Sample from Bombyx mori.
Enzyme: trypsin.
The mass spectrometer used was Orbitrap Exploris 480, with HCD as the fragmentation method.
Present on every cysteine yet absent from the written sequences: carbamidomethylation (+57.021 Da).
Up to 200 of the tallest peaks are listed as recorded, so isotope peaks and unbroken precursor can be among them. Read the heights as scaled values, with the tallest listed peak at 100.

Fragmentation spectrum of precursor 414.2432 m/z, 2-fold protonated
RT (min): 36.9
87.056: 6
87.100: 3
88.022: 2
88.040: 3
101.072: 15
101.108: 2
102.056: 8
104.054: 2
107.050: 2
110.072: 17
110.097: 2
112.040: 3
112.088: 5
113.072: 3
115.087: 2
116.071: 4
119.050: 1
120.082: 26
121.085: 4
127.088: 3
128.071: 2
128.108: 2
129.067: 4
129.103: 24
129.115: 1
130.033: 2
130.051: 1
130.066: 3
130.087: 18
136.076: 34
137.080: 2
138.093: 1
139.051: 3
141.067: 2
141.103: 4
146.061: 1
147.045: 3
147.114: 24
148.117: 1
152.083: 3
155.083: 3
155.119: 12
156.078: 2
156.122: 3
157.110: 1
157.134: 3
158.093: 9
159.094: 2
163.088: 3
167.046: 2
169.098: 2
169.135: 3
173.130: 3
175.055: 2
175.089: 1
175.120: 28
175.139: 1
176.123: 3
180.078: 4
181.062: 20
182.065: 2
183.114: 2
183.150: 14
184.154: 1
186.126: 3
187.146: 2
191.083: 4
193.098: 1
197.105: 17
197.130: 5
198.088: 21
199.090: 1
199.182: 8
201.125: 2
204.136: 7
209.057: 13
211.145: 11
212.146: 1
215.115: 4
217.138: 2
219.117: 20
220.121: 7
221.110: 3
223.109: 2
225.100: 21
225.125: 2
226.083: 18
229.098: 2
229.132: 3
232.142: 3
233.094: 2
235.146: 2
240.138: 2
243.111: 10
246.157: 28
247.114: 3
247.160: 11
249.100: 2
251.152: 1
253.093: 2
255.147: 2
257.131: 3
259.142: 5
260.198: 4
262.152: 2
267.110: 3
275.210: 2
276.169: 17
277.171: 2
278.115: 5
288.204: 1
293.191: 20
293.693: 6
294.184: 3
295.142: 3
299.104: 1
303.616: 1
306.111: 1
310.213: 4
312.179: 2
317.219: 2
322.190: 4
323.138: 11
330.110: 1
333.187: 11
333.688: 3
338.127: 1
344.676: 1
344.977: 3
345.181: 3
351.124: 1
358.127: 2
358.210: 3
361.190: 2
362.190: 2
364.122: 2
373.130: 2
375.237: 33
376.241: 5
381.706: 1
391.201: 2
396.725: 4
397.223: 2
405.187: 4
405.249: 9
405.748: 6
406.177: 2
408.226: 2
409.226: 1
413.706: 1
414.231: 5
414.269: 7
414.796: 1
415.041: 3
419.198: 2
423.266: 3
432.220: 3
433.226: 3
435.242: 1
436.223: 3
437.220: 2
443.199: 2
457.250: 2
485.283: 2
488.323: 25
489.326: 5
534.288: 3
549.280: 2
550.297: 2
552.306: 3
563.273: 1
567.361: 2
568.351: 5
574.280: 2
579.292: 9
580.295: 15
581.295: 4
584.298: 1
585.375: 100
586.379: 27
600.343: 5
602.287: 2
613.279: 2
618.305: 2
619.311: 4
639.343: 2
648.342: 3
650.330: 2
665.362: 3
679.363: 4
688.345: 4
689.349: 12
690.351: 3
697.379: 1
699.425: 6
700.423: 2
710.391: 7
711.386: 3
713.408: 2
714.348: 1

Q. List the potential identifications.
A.
- QNPLVTR - almost certain

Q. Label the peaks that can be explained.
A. 585.375: y5; 375.237: y3; 175.120: y1; 586.379: y5 iso1; 488.323: y4; 225.100: b2-H2O; 293.191: y5++; 226.083: b2-NH3; 276.169: y2; 101.072: a1; 323.138: b3-NH3; 243.111: b2; 158.093: y1-NH3; 87.056: Imm-N; 293.693: y5++ iso1; 699.425: y6; 489.326: y4 iso1; 568.351: y5-NH3; 259.142: y2-NH3; 376.241: y3 iso1; 112.088: Imm-R-NH3; 310.213: PLV internal; 215.115: a2; 436.223: b4-NH3; 358.210: y3-NH3; 176.123: y1 iso1; 700.423: y6 iso1; 277.171: y2 iso1; 567.361: y5-H2O; 129.115: Imm-R; 157.110: y1-H2O; 435.242: b4-H2O

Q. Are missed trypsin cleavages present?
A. No missed sites.

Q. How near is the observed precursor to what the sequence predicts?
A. The calculated m/z equals 414.2403; accordingly, the error equals +6.9 ppm.

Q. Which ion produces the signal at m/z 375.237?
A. m/z 375.237 = y3; the last 3 residues (VTR), charge 1+.

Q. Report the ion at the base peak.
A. That's y5 at m/z 585.375, in other words the last 5 residues (PLVTR), charge 1+.